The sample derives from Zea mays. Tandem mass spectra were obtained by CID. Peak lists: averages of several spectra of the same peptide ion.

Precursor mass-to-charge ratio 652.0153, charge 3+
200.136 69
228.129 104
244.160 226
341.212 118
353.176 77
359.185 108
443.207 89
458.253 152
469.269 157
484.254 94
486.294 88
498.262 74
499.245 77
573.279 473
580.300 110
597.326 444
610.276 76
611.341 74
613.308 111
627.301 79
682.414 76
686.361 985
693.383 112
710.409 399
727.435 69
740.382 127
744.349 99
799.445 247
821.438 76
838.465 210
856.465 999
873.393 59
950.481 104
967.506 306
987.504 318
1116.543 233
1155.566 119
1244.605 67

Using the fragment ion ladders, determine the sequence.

The precursor m/z of 652.0153 at charge 3+ translates to a neutral mass of 1953.024 Da.

The y ions, taken from the C-terminus, build up from water plus a proton (19.018):
y2 244.160: +225.142 = a gap that could be K + P
y3 359.185: +115.025 = D
y4 458.253: +99.068 = V
y5 573.279: +115.026 = D
y6 686.361: +113.082 = L/I
y7 799.445: +113.084 = L/I
y8 856.465: +57.020 = G
y9 987.504: +131.039 = M
y10 1116.543: +129.039 = E
y11 1244.605: +128.062 = Q
MH+ exceeds the last y ion by 709.43, corresponding to an open gap

b ions in order from the N-terminus, measured from a proton (1.007):
b2 228.129: +227.122 = a gap that could be A + R, or L/I + N, or Q + V
b3 341.212: +113.083 = L/I
b4 469.269: +128.057 = Q
b5 597.326: +128.057 = Q
b6 710.409: +113.083 = L/I
b7 838.465: +128.056 = Q
b8 967.506: +129.041 = E
b10 1155.566: +188.060 = a gap that could be G + M, or S + T

These singly charged ions give only part of the sequence: <227.122>LQQLQEMGLLDVD<225.142>. Leu and Ile weigh the same, so both are written L.

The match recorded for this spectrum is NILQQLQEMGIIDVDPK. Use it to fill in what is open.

The gap of 227.122 is NI, calculated 227.127.
The gap of 225.142 is PK, calculated 225.148.
Its calculated mass is 1953.024 Da, and the precursor gives 1953.024.

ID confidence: confident
Labelled peaks: 244.160 y2, 359.185 y3, 458.253 y4, 573.279 y5, 686.361 y6, 799.445 y7, 856.465 y8, 987.504 y9, 1116.543 y10, 1244.605 y11, 228.129 b2, 341.212 b3, 469.269 b4, 597.326 b5, 710.409 b6, 838.465 b7, 967.506 b8, 1155.566 b10, 580.300 b5-NH3, 693.383 b6-NH3, 821.438 b7-NH3, 950.481 b8-NH3, 200.136 a2, 682.414 a6, 443.207 internal IDVD, 498.262 internal QQLQ, 499.245 internal QLQE